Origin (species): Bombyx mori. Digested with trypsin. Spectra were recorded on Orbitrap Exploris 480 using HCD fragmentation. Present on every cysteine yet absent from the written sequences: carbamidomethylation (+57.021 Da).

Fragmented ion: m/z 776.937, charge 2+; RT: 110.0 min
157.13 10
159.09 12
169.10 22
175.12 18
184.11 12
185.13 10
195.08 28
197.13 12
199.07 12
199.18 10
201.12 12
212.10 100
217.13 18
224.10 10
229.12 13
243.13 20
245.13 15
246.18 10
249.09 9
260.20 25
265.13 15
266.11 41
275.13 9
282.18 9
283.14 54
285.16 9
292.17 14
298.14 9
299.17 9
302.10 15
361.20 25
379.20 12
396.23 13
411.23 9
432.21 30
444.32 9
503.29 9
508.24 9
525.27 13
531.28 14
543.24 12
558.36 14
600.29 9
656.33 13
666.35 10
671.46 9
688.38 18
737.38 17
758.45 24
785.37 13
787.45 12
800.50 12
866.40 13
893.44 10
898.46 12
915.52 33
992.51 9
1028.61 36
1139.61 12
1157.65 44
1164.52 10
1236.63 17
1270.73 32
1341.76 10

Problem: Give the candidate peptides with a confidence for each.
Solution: NPALELDEINAILK (0.99)

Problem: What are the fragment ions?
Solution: 157.13 AL-CO internal, 169.10 PA internal, 184.11 a2, 185.13 AL internal, 195.08 b2-NH3, 201.12 LD-CO internal, 212.10 b2, 229.12 LD internal, 243.13 LE internal, 260.20 y2, 265.13 b3-H2O, 266.11 b3-NH3, 282.18 PAL internal, 283.14 b3, 299.17 INA internal, 379.20 b4-NH3, 396.23 b4, 411.23 PALE internal, 444.32 y4, 508.24 b5-NH3, 525.27 b5, 558.36 y5, 915.52 y8, 1028.61 y9, 1157.65 y10, 1270.73 y11, 1341.76 y12

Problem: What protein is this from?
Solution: Nuclear pore complex protein Nup88 (A0A8R2QYQ0), residues 430 to 443 (not unique: other genes encoding it, 1).

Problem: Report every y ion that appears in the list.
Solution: y2, y4, y5, y8, y9, y10, y11 and y12.

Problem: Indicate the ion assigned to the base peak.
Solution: That's b2 at m/z 212.10, in other words the first 2 residues (NP), charge 1+.

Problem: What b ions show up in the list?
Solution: b2, b3, b4 and b5.